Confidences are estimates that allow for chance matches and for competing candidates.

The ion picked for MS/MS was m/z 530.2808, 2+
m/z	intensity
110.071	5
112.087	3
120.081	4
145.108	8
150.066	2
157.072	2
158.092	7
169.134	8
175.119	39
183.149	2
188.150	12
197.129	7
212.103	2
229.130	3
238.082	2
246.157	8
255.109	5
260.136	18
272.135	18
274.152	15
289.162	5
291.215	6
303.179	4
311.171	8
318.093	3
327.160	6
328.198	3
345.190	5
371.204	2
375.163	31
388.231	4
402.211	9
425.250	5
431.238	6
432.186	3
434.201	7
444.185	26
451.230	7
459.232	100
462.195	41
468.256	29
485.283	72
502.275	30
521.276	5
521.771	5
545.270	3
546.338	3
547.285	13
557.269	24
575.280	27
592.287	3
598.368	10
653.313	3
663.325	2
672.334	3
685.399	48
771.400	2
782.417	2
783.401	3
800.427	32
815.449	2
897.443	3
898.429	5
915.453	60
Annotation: 485.28 y4 | 685.40 y6 | 462.20 b3 | 175.12 y1 | 800.43 y7 | 375.16 b2 | 468.26 y4-NH3 | 575.28 b4 | 444.19 b3-H2O | 557.27 b4-H2O | 272.14 y2-NH3 | 260.14 b1 | 547.29 a4 | 598.37 y5 | 145.11 intact tag | 169.13 internal-PV-CO | 311.17 internal-PVN | 197.13 internal-PV | 434.20 a3 | 158.09 y1-NH3 | 289.16 y2 | 521.28 precursor-H2O 2+ | 521.77 precursor-NH3 2+ | 388.23 y3 | 112.09 R-NH3 immonium | 672.33 b5 | 783.40 y7-NH3 | 371.20 y3-NH3 | 771.40 b6 | 782.42 y7-H2O
Interpretation: [iTRAQ4plex]-DDSIPVNR (secure, 99%)
Modifications: an iTRAQ 4-plex tag on the N-terminus | Precursor mass error: -0.7 ppm | Explained intensity: 60% | Protein's organism: Mus musculus | Neutral mass: 1058.547 Da | Residues whose order the peaks leave open: none

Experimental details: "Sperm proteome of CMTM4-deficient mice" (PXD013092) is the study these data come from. The sample was taken from Mus musculus. The sample: material: sperm; itraq mix: Cmtm4 knockout and wild type. The digesting enzyme was trypsin. Run on Q Exactive.